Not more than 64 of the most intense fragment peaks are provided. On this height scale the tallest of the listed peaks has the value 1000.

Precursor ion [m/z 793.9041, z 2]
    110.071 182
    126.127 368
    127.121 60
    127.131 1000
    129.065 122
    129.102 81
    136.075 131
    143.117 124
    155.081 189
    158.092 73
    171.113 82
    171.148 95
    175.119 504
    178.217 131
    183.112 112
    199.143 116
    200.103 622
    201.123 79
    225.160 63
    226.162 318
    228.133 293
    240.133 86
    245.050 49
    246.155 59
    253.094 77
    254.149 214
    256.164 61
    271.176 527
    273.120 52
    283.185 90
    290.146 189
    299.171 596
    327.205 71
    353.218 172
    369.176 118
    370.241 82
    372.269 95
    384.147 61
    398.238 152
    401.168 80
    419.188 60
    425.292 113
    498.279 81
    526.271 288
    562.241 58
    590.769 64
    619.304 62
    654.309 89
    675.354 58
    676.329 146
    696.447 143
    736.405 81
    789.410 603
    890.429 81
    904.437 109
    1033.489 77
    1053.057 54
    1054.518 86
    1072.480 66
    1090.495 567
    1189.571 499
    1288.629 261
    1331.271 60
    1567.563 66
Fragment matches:
- 200.103: b3
- 789.410: y7
- 299.171: b4
- 1090.495: y10
- 271.176: a4
- 175.119: y1
- 1189.571: y11
- 228.133: internal GAV
- 1288.629: y12
- 290.146: y2
- 398.238: b5
- 676.329: y6
- 143.117: internal AV-CO
- 129.065: b2
- 199.143: internal VV
- 183.112: internal TV-H2O
- 904.437: y8
- 171.148: internal VV-CO
- 171.113: internal AV
- 370.241: a5
- 401.168: internal VGED
- 201.123: internal TV
- 1033.489: y9
- 158.092: y1-NH3
- 1072.480: y10-H2O
- 619.304: y5
- 256.164: internal VVG
- 419.188: y3
- 273.120: y2-NH3
Putative IDs:
  AGAVVVGEDLGTVEDR (0.99)
Mods: none | Molecular formula: C66H111N19O26 | Monoisotopic mass: 1585.7948 Da | Error: -0.7 ppm | Share of listed intensity explained: 57% | Cleavages seen: 13 of 15 | Source protein: 4-alpha-glucanotransferase (malQ, A0AA45LEC3) | Location: 432-447 | Neutral mass: 1585.794 Da | Order taken from the database: A1-G2, T12-V13

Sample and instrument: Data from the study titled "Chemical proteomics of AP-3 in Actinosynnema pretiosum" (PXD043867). Sampled organism(s): Actinosynnema pretiosum. Experimental condition: strain: ATCC 31280; material: mycelium cell lysate; genotype: wild type; extract: photoaffinity probe pull-down, streptavidin enrichment; tmt mix: dead-YNE control probe (126) and QG-YNE AP-3 probe (127). Protein digestion was performed with trypsin. The fragmentation method was HCD, and the measurements were made on Orbitrap Fusion Lumos.